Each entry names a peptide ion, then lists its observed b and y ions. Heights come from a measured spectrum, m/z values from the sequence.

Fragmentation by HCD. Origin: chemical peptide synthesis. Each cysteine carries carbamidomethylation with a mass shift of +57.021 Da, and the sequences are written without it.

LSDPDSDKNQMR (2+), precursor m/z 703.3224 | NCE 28
[175.119, 2] = y1
[201.123, 1] = b2
[306.159, 1] = y2
[316.150, 3] = b3
[434.218, 1] = y3
[439.711, 2] = y7++
[497.225, 2] = y8++
[528.230, 2] = b5
[545.751, 100] = y9++
[548.261, 4] = y4
[603.264, 21] = y10++
[646.780, 14] = y11++
[676.356, 5] = y5
[730.289, 2] = b7
[791.383, 2] = y6
[858.384, 1] = b8
[878.415, 6] = y7
[993.442, 3] = y8
[1090.495, 13] = y9
[1205.521, 3] = y10

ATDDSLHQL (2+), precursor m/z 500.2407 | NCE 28
[132.102, 4] = y1
[173.092, 43] = b2
[260.160, 5] = y2
[288.119, 4] = b3
[397.219, 23] = y3
[464.722, 7] = y8++
[510.303, 8] = y4
[597.336, 17] = y5
[712.362, 30] = y6
[827.389, 100] = y7
[928.437, 10] = y8

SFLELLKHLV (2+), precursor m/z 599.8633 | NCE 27
[118.086, 11] = y1
[231.170, 30] = y2
[235.108, 88] = b2
[348.192, 31] = b3
[368.229, 22] = y3
[482.813, 88] = y8++
[484.782, 61] = b8++
[496.324, 39] = y4
[541.324, 100] = b9++
[590.318, 29] = b5
[609.408, 54] = y5
[722.492, 49] = y6
[851.535, 71] = y7
[964.619, 56] = y8
[968.556, 23] = b8

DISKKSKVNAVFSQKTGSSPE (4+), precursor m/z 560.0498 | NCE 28
[148.060, 14] = y1
[229.118, 3] = b2
[245.113, 100] = y2
[332.145, 3] = y3
[500.793, 2] = b9++
[536.311, 10] = b10++
[585.846, 35] = b11++
[607.007, 4] = b17+++
[636.018, 6] = b18+++
[641.350, 4] = y18+++
[659.372, 85] = b6
[665.029, 72] = b19+++
[702.896, 7] = b13++
[705.341, 4] = y7
[766.925, 29] = b14++
[830.973, 4] = b15++
[886.536, 3] = b8

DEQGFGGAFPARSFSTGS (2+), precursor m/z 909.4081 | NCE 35
[106.050, 1] = y1
[163.071, 2] = y2
[245.077, 18] = b2
[264.119, 2] = y3
[351.151, 1] = y4
[373.135, 10] = b3
[430.157, 24] = b4
[455.225, 1] = y9++
[577.225, 3] = b5
[634.247, 1] = b6
[691.268, 1] = b7
[741.353, 5] = y7
[762.305, 4] = b8
[787.373, 2] = y16++
[812.390, 3] = y8
[909.442, 100] = y9
[1056.511, 25] = y10
[1127.548, 8] = y11
[1184.569, 12] = y12
[1233.565, 2] = b12
[1241.591, 30] = y13
[1388.659, 5] = y14
[1445.681, 8] = y15

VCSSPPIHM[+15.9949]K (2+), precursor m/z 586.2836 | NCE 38
[147.113, 6] = y1
[260.106, 63] = b2
[294.148, 19] = y2
[347.138, 9] = b3
[369.702, 19] = y6++
[431.207, 40] = y3
[536.749, 7] = y9++
[544.291, 2] = y4
[641.344, 30] = y5
[738.397, 100] = y6
[825.429, 20] = y7
[912.461, 31] = y8
[1072.491, 4] = y9

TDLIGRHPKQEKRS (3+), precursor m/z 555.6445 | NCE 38
[217.082, 55] = b2
[262.151, 7] = y2
[330.166, 29] = b3
[388.225, 18] = y6++
[390.246, 28] = y3
[436.751, 60] = y7++
[519.289, 13] = y4
[611.842, 92] = y10++
[647.347, 45] = y5
[656.373, 22] = b6
[668.384, 100] = y11++
[724.926, 92] = y12++
[775.442, 20] = y6
[782.439, 45] = y13++
[793.432, 31] = b7
[872.495, 17] = y7
[1009.554, 9] = y8